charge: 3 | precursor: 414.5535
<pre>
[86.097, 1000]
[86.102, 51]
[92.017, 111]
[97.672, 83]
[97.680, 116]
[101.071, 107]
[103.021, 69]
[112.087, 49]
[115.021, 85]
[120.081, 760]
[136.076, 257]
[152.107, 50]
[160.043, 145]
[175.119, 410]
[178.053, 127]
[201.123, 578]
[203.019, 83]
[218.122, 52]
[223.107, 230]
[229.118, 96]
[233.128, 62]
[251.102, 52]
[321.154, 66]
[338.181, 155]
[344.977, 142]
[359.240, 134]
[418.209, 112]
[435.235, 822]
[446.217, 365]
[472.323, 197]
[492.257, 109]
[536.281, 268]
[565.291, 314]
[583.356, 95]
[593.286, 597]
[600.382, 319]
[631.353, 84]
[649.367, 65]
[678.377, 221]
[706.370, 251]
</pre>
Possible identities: {"RMTGFLTPYR": "99%"}
Modified residues: none
Elemental formula: C56H88N16O14S
Calculated monoisotopic mass: 1240.6387 Da
Precursor error: +0.0 ppm
Explained intensity: 66%
Bonds covered: 6 of 9
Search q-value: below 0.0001
Measured neutral mass: 1240.639 Da
Ions assigned:
| m/z | ion |
|---|---|
| 86.10 | imm L/I |
| 112.09 | imm R-17 |
| 120.08 | imm F |
| 136.08 | imm Y |
| 175.12 | y(1) |
| 218.12 | y(3)^2 |
| 321.15 | y(2)-17 |
| 338.18 | y(2) |
| 418.21 | y(3)-17 |
| 435.24 | y(3) |
| 446.22 | b(4) |
| 536.28 | y(4) |
| 565.29 | a(5) |
| 593.29 | b(5) |
| 631.35 | y(5)-18 |
| 649.37 | y(5) |
| 678.38 | a(6) |
| 706.37 | b(6) |

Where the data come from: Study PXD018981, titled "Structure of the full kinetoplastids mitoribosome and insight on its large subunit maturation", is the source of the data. Species listed for the study: Leishmania tarentolae and Trypanosoma cruzi cruzi. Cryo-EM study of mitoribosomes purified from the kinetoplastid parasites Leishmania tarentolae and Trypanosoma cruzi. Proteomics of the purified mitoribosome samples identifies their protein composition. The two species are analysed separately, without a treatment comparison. Digest: trypsin. For these measurements the instrument was Q Exactive and fragmentation was done by HCD.